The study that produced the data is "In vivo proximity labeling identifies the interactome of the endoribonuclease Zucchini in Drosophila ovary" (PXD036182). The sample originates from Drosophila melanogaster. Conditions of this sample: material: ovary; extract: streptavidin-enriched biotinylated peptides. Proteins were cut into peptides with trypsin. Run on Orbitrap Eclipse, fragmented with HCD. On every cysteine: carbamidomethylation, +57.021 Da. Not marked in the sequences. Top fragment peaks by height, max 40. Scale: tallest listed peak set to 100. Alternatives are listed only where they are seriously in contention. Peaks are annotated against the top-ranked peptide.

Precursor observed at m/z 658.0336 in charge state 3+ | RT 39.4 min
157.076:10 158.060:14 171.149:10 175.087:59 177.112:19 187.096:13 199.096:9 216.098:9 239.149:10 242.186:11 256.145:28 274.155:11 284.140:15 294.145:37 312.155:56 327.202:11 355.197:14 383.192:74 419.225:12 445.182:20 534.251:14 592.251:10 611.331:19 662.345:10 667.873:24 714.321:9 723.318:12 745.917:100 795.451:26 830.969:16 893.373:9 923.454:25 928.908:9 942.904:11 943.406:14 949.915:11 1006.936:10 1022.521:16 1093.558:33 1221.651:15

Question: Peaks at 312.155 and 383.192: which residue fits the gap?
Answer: For a gap of 71.037, the match is alanine (A), with residue mass 71.037.

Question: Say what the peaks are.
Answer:
m/z 419.225: y5
m/z 534.251: y6 +D
m/z 662.345: y7 +K
m/z 923.454: y9 +NF
m/z 1022.521: y10 +V
m/z 1093.558: y11 +A
m/z 1221.651: y12 +K
m/z 611.331: y12(2+)
m/z 667.873: y13(2+) +I
m/z 745.917: y15(2+) +GV
m/z 795.451: y16(2+) +V
m/z 830.969: y17(2+) +A
m/z 312.155: b3 +(pyro)-QTV
m/z 383.192: b4 +A
m/z 294.145: b3-H2O
m/z 355.197: a4
m/z 216.098: internal-ASG
m/z 242.186: internal-IK
m/z 327.202: internal-VAVG

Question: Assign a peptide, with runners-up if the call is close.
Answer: (pyro)-QTVAVGVIKAVNFKDASGGK
P(correct): 0.99

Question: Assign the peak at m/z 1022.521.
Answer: m/z 1022.521 corresponds to y10, i.e. the last 10 residues (VNFKDASGGK), charge 1+.